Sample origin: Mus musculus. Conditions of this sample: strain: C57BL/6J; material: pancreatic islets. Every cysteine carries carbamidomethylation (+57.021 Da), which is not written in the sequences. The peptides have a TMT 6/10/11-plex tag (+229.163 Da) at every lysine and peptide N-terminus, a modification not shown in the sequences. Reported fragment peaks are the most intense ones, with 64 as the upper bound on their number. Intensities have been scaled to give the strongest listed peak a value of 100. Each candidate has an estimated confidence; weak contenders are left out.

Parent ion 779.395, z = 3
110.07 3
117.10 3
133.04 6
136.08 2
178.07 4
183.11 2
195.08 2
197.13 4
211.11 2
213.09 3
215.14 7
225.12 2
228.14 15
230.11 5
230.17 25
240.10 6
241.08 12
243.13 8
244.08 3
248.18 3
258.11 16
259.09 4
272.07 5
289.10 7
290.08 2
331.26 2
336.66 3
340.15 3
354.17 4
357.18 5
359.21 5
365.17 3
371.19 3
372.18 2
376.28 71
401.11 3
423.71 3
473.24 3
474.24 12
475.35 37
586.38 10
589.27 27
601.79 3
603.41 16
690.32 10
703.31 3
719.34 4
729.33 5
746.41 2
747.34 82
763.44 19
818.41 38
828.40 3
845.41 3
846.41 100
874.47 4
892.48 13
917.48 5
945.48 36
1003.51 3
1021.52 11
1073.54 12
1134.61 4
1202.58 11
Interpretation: EN[Deamidated]DTGVVQQ[Deamidated]LEECQVK (0.95) / EN[Deamidated]DTGVVQ[Deamidated]QLEECQVK (0.05)
These differ only in where the modification sits.
Mods: deamidation on N2 and deamidation on Q9
Molecular formula: C92[13C]8H164N22[15N]2O37S
Theoretical neutral mass: 2335.1619 Da
Backbone bonds with an ion: 15 of 15
From protein: Ectonucleoside triphosphate diphosphohydrolase 1 (Entpd1, P55772)
Location: 72-87
Protein's organism: Mus musculus
Peak labels for the leading candidate: 846.41 = b(6); 747.34 = b(5); 376.28 = y(1); 818.41 = a(6); 475.35 = y(2); 945.48 = b(7); 589.27 = b(3); 230.17 = whole tag; 763.44 = y(4); 603.41 = y(3); 258.11 = internal QQ[Deamidated]; 228.14 = internal VQ; 892.48 = y(5); 474.24 = b(2); 241.08 = internal EE-H2O; 1073.54 = b(8); 1202.58 = b(9); 1021.52 = y(6); 586.38 = y(3)-NH3; 690.32 = b(4); 243.13 = internal Q[Deamidated]L; 289.10 = internal CQ; 215.14 = internal Q[Deamidated]L-CO; 133.04 = immonium C(cam); 357.18 = internal VQQ[Deamidated]; 359.21 = b(1); 917.48 = a(7); 230.11 = internal QQ[Deamidated]-CO; 272.07 = internal EC-H2O; 729.33 = b(5)-H2O; 259.09 = internal EE; 1134.61 = y(7); 719.34 = a(5); 354.17 = internal Q[Deamidated]LE-H2O; 874.47 = y(13)(2+); 1003.51 = y(6)-H2O; 828.40 = b(6)-H2O; 371.19 = internal QQ[Deamidated]L; 372.18 = internal Q[Deamidated]LE; 290.08 = internal EC; 746.41 = y(4)-NH3